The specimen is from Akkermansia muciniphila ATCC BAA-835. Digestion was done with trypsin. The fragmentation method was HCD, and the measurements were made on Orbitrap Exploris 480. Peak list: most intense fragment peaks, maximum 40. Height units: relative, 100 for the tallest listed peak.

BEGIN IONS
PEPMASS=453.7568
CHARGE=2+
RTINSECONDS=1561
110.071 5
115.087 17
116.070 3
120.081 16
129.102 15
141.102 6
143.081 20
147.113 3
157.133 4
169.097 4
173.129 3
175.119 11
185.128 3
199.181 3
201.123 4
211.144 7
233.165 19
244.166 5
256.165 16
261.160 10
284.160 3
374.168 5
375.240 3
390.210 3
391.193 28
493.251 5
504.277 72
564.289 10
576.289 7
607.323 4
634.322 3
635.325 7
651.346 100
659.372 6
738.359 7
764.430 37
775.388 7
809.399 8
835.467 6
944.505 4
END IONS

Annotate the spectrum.
  175.119 y1 +R
  391.193 y3 +SE
  504.277 y4 +L
  651.346 y5 +F
  764.430 y6 +L
  835.467 y7 +A
  143.081 b2 +AA
  256.165 b3 +L
  374.168 y3-NH3
  634.322 y5-NH3
  115.087 a2
  157.133 int(AL-CO)
  173.129 int(LS-CO)
  185.128 int(AL)
  201.123 int(LS)
  233.165 int(LF-CO)
  261.160 int(LF)
  120.081 immonium F

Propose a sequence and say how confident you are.
AALFLSER 99%

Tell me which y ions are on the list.
y1, y3, y4, y5, y6 and y7.

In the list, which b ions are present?
b2 and b3.

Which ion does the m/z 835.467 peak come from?
At m/z 835.467: y7, corresponding to the last 7 residues (ALFLSER), charge 1+.

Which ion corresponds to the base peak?
The ion y5 gives the peak at m/z 651.346; it corresponds to the last 5 residues (FLSER), charge 1+.